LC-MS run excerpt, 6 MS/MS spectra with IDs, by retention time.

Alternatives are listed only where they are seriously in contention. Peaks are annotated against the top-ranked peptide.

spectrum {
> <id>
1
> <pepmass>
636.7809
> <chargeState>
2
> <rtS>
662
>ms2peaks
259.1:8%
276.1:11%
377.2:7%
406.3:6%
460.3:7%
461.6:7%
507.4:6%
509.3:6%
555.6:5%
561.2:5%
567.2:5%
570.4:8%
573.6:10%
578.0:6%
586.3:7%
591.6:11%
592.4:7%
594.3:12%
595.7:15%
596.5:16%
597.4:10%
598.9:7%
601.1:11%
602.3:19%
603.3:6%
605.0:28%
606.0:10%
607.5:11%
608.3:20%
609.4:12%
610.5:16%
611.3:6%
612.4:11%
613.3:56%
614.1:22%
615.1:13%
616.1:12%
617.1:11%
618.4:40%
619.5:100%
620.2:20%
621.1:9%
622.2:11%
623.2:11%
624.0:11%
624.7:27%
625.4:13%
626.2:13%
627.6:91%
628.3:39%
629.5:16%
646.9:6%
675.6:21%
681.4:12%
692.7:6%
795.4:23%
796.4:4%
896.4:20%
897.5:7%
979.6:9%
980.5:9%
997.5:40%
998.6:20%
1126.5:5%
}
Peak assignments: 406.3 [y3], 507.4 [y4], 594.3 [y5], 681.4 [y6], 795.4 [y7], 896.4 [y8], 997.5 [y9], 276.1 [b2], 377.2 [b3], 592.4 [b5], 1126.5 [b10], 259.1 [b2-NH3], 460.3 [b4-H2O], 627.6 [prec-H2O++], 796.4 [y7 iso1], 897.5 [y8 iso1], 998.6 [y9 iso1]
Call: M(+15.99)QTTNSSTMQK - high
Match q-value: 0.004 | Order taken from the database: M1-Q2, M9-Q10

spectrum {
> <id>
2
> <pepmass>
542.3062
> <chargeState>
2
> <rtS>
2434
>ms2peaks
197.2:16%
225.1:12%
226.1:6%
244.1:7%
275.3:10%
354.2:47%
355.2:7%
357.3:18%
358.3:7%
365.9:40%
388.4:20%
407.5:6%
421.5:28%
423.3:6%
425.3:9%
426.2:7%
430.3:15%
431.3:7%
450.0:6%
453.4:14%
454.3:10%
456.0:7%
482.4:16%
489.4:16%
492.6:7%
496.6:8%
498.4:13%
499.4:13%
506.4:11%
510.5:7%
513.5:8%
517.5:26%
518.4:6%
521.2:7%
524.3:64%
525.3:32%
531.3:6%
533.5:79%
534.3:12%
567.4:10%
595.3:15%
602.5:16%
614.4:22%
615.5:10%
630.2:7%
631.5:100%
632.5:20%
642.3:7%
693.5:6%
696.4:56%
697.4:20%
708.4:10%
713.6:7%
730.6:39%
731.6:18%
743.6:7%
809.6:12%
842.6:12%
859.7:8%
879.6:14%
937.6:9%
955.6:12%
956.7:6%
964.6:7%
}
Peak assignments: 275.3 [y2], 388.4 [y3], 517.5 [y4], 631.5 [y5], 730.6 [y6], 365.9 [y6++], 859.7 [y7], 430.3 [y7++], 225.1 [b2], 354.2 [b3], 453.4 [b4], 567.4 [b5], 696.4 [b6], 809.6 [b7], 937.6 [b8], 499.4 [y4-H2O], 614.4 [y5-NH3], 713.6 [y6-NH3], 955.6 [y8-NH3], 197.2 [a2], 425.3 [a4], 533.5 [prec-H2O++], 355.2 [b3 iso1], 518.4 [y4 iso1], 615.5 [y5-NH3 iso1], 632.5 [y5 iso1], 697.4 [b6 iso1], 731.6 [y6 iso1], 956.7 [y8-NH3 iso1]
Call: (-17.03)-QLEVNEIKK - high
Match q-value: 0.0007 | Order taken from the database: Q1-L2

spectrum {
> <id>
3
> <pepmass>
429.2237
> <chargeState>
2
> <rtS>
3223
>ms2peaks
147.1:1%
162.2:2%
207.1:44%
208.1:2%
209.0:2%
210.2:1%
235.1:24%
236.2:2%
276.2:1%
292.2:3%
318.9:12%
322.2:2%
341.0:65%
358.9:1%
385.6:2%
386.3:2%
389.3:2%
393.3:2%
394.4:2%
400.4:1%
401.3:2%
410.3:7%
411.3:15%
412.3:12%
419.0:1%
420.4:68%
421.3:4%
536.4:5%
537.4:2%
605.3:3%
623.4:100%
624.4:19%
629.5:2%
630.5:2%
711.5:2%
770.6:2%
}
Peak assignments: 276.2 [y2], 389.3 [y3], 536.4 [y4], 623.4 [y5], 235.1 [b2], 322.2 [b3], 605.3 [y5-H2O], 207.1 [a2], 420.4 [prec-H2O++], 537.4 [y4 iso1], 624.4 [y5 iso1]
Call: SFSFLEK - high
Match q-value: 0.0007 | Order taken from the database: S1-F2, E6-K7

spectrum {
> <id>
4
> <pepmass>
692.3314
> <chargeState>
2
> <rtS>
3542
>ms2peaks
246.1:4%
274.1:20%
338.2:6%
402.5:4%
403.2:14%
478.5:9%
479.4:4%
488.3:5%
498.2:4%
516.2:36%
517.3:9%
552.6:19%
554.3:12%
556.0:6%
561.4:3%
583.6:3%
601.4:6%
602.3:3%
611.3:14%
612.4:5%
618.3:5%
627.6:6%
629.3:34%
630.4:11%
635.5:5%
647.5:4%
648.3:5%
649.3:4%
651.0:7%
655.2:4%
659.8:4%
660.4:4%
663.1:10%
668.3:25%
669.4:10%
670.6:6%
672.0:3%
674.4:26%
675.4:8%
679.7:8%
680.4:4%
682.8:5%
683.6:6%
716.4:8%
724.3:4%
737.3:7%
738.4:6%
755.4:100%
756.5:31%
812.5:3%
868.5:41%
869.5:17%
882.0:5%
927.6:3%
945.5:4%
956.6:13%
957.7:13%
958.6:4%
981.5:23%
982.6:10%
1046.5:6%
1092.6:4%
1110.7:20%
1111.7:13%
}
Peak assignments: 338.2 [y2], 554.3 [y4], 668.3 [y5], 755.4 [y6], 868.5 [y7], 981.5 [y8], 1110.7 [y9], 274.1 [b2], 403.2 [b3], 516.2 [b4], 629.3 [b5], 716.4 [b6], 945.5 [b8], 1046.5 [b9], 737.3 [y6-H2O], 1092.6 [y9-H2O], 611.3 [b5-H2O], 812.5 [b7-H2O], 927.6 [b8-H2O], 246.1 [a2], 488.3 [a4], 517.3 [b4 iso1], 612.4 [b5-H2O iso1], 630.4 [b5 iso1], 669.4 [y5 iso1], 756.5 [y6 iso1], 869.5 [y7 iso1], 982.6 [y8 iso1], 1111.7 [y9 iso1]
Call: SWELISNDTYR - high
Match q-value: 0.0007 | Order taken from the database: S1-W2, Y10-R11

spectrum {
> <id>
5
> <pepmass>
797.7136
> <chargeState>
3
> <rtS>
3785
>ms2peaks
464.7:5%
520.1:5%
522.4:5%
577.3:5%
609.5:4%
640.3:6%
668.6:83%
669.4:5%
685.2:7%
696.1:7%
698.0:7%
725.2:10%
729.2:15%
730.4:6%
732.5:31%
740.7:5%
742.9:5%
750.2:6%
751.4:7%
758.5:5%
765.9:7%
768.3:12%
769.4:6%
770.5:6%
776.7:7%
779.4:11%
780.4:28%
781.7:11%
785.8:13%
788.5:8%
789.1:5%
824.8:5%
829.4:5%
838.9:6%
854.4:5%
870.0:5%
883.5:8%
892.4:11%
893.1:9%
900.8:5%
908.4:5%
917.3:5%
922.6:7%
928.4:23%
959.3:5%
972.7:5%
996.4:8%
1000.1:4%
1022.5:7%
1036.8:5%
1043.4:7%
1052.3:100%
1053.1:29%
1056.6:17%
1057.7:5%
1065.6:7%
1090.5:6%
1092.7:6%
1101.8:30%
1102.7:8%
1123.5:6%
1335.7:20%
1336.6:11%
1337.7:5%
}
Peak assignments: 522.4 [y4], 609.5 [y5], 1335.7 [y13], 668.6 [y13++], 732.5 [y14++], 781.7 [y15++], 1052.3 [y20++], 1101.8 [y21++], 829.4 [b7], 928.4 [b8], 1056.6 [b9], 892.4 [b17++], 1065.6 [b20++], 1057.7 [b9 iso1], 1336.6 [y13 iso1]
Call: (+42.01)-M(+15.99)VPNTNNVQPGGNNSSLSFLDK - fairly high
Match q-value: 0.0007 | Organism: Clostridioides difficile | Order taken from the database: P3-N7, P10-L17, F19-L20, D21-K22

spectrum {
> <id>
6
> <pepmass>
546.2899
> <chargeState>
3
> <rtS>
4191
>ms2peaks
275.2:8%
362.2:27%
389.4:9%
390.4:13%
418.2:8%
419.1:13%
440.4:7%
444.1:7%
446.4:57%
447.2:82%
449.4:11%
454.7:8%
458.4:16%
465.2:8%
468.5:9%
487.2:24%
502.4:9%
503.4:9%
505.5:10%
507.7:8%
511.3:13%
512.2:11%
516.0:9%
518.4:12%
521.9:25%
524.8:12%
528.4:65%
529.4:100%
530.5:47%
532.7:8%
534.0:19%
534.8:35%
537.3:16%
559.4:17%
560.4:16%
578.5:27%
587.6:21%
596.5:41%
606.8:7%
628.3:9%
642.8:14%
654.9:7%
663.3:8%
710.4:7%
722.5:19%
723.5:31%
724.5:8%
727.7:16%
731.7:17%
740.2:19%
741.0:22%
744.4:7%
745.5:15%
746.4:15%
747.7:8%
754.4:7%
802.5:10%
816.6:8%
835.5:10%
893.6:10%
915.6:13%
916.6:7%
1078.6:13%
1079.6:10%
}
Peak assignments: 275.2 [y3], 389.4 [y4], 446.4 [y5], 559.4 [y6], 722.5 [y7], 835.5 [y8], 418.2 [y8++], 447.2 [y9++], 740.2 [y15++], 745.5 [b8], 802.5 [b9], 915.6 [b10], 458.4 [b10++], 1078.6 [b11], 596.5 [b12++], 710.4 [b15++], 628.3 [b7-H2O], 587.6 [b12-H2O++], 916.6 [b10 iso1], 1079.6 [b11 iso1]
Call: GTSASELVGLYLGNGAK - high
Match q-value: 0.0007 | Order taken from the database: G1-T2, S3-V8, A16-K17

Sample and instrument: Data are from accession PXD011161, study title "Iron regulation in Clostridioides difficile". The sample originates from Clostridioides difficile 050-P50-2011. The study examines how Clostridioides difficile adapts to iron limitation and what role the ferric uptake regulator Fur plays, using transcriptomics, proteomics and metabolomics. Wild type and a fur mutant were grown in minimal medium with low (0.2 µM) or high (15 µM) iron and harvested in exponential phase. Proteolysis: trypsin. Setup: LTQ Orbitrap Elite, CID. Fragment masses are of low resolution, good to about 0.5 m/z.